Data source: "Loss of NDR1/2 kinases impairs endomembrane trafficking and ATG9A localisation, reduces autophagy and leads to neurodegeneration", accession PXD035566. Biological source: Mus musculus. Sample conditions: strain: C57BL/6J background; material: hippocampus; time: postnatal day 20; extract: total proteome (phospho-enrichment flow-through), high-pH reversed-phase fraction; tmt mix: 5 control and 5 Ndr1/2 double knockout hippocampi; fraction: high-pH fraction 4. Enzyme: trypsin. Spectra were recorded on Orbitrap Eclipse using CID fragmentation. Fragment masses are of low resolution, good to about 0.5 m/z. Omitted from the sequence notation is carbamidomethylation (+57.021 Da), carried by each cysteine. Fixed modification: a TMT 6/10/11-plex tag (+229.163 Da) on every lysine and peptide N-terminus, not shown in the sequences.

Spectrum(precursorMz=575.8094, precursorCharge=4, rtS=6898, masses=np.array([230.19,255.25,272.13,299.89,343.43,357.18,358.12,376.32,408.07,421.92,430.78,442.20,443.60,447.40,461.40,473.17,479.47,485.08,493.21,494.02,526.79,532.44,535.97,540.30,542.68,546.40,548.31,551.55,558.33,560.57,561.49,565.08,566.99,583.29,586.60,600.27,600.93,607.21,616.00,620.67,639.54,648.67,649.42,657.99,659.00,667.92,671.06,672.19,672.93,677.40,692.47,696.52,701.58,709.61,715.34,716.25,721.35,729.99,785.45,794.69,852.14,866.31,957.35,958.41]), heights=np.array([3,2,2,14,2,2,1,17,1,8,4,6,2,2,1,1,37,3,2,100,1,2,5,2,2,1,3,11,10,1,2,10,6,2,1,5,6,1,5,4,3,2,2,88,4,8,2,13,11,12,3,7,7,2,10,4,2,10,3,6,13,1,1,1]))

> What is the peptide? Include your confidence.
RLTLEDLEDSWDRGIPR
Reliability: 0.99

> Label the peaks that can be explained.
272.13 y2; 299.89 y5 2+; 421.92 b5 2+; 442.20 y4; 479.47 b6 2+; 494.02 y8 2+; 535.97 b7 2+; 551.55 y9 2+; 583.29 b3-NH3; 616.00 y10 2+; 657.99 b9 2+; 672.19 y11 2+; 677.40 b15 3+; 701.58 b10 2+; 729.99 y12 2+; 852.14 b12 2+